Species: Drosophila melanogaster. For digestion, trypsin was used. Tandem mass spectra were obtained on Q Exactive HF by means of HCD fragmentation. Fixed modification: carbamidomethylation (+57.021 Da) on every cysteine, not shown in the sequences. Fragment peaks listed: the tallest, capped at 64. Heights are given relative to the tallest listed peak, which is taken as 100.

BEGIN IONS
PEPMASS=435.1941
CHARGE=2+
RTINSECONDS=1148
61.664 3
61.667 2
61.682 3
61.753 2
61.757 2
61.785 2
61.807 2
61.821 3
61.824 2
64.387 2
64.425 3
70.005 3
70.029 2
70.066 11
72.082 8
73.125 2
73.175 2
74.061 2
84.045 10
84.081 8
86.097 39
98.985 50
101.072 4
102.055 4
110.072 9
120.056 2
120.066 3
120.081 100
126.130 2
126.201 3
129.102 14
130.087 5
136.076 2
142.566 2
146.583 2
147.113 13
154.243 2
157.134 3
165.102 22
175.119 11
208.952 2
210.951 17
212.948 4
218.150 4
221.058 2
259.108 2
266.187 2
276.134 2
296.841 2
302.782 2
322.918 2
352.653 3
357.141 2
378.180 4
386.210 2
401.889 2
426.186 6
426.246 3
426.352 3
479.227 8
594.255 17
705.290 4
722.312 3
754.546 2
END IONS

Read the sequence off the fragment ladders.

The precursor at m/z 435.1941 with charge 2+ has a neutral mass of 868.374 Da.

y ladder (C-terminus first), start = water + proton (19.018):
y1 147.113: +128.095 = K
y2 218.150: +71.037 = A
y3 378.180: +160.030 = C(+57.02)
y4 479.227: +101.047 = T
y5 594.255: +115.028 = D
y6 722.312: +128.057 = Q
The gap from the last y ion to the whole peptide (MH+) is 147.07, which corresponds to F

Record: peptide FQDTCAK, matched; mass 868.375 Da, calculated.

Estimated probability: 0.99
Interpreted peaks: 120.08 [immonium F], 594.26 [y(5)], 129.10 [y(1)-H2O], 147.11 [y(1)], 84.05 [immonium Q-NH3], 84.08 [immonium K-NH3], 479.23 [y(4)], 426.19 [p-H2O++], 130.09 [y(1)-NH3], 101.07 [immonium Q], 378.18 [y(3)], 705.29 [y(6)-NH3], 218.15 [y(2)], 352.65 [y(6)-H2O++], 722.31 [y(6)], 74.06 [immonium T], 259.11 [b(2)-NH3], 276.13 [b(2)]